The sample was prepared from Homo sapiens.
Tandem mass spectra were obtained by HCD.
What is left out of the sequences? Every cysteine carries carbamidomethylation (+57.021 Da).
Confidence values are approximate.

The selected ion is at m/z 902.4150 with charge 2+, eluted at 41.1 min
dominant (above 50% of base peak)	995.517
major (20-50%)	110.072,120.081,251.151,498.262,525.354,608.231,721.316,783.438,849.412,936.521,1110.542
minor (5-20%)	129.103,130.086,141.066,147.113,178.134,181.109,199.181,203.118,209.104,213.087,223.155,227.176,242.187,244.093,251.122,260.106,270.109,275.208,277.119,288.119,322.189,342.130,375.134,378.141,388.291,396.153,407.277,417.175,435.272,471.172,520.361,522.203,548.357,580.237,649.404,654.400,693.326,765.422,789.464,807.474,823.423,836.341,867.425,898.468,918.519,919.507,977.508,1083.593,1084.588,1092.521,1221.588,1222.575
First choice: GTEFMQDPDEEHLKK (prob. 0.99)
Mods: none; Molecular formula: C77H118N20O28S; Precursor error: +0.5 ppm; Cleavages seen: 10 of 14; Protein: PDZ and LIM domain protein 7 (PDLIM7, Q9NR12); Organism: Homo sapiens; Measured neutral mass: 1802.815 Da; Stretches of unproven order: G1-E3, F4-Q6
Identified fragments:
110.072  Imm-H
120.081  Imm-F
129.103  y1-H2O
130.086  y1-NH3
141.066  b2-H2O
147.113  y1
213.087  int(DP)
223.155  int(HL-CO)
242.187  int(LK)
244.093  int(QD)
251.151  int(HL)
260.106  int(MQ)
270.109  b3-H2O
275.208  y2
277.119  int(EF)
288.119  b3
342.130  int(PDE)
375.134  int(MQD)
378.141  int(EEH-H2O)
388.291  y3
396.153  int(EEH)
417.175  b4-H2O
471.172  int(PDEE)
498.262  y8^2
522.203  int(FMQD)
525.354  y4
608.231  int(PDEEH)
654.400  y5
721.316  int(PDEEHL)
765.422  y6-H2O
783.438  y6
898.468  y7
977.508  y8-H2O
995.517  y8
1110.542  y9